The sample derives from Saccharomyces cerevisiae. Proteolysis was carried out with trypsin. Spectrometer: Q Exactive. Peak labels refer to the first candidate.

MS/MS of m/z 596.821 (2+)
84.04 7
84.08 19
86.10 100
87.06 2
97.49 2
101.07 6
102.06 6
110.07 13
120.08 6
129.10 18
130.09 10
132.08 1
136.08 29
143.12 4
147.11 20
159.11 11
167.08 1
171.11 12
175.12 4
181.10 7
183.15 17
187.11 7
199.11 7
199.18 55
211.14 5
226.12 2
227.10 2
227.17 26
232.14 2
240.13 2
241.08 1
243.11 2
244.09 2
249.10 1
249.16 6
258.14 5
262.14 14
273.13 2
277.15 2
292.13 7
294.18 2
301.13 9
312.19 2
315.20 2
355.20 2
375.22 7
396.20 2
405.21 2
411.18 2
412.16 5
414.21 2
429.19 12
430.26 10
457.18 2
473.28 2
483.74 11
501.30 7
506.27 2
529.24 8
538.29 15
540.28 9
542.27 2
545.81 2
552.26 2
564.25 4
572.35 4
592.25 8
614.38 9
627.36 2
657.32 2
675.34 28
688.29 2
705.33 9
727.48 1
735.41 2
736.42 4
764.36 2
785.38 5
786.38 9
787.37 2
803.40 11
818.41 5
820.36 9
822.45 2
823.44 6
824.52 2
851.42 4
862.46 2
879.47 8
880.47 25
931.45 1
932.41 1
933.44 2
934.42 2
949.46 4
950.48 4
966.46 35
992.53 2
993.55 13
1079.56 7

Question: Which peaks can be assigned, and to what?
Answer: 84.04 Q-NH3 immonium, 84.08 K-NH3 immonium, 86.10 L/I immonium, 101.07 Q immonium, 110.07 H immonium, 129.10 y1-H2O, 130.09 y1-NH3, 136.08 Y immonium, 147.11 y1, 199.18 a2, 227.17 b2, 249.16 int LY-CO, 262.14 y2, 273.13 int HY-CO, 277.15 int LY, 292.13 int YQ, 301.13 int HY, 375.22 y3, 405.21 int LYQ, 414.21 int HYL, 429.19 int YQH, 483.74 y7++, 529.24 int HYLD, 538.29 y4, 540.28 y8++, 542.27 int LYQH, 592.25 int YQHY, 675.34 y5, 785.38 y6-H2O, 786.38 y6-NH3, 803.40 y6, 818.41 b6, 966.46 y7, 1079.56 y8

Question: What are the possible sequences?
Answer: LLYQHYLDK (very strong, 99%)
Probably co-isolated: TPLGSYVAVQR/2 at m/z 595.83, with 175.12 y1, 199.11 b2, 312.19 b3, 473.28 y4, 572.35 y5, 735.41 y6, 822.45 y7, 879.47 y8